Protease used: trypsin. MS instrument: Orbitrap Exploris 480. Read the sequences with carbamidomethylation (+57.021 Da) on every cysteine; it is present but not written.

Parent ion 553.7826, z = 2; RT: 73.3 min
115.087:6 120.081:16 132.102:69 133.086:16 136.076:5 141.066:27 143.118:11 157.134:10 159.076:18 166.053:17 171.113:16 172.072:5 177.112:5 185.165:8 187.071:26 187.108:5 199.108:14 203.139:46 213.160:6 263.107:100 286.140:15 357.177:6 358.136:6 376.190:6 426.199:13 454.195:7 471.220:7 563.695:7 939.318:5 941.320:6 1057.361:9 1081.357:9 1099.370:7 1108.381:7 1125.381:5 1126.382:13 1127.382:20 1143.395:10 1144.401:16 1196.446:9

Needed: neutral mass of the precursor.
1105.551 Da [(m/z − 1.00728) × 2].

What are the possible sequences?
NGADLIFLPM(+15.99)
Posterior probability: 99%
Lower-ranked matches: none

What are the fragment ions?
166.053 y1; 263.107 y2; 376.190 y3; 172.072 b2; 358.136 b4; 471.220 b5; 199.108 y2-CH4SO; 454.195 b5-NH3; 357.177 internal GADL; 120.081 F immonium

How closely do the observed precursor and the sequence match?
Since the calculated m/z is 553.7812, the error works out to +2.6 ppm.

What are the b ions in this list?
b2, b4 and b5.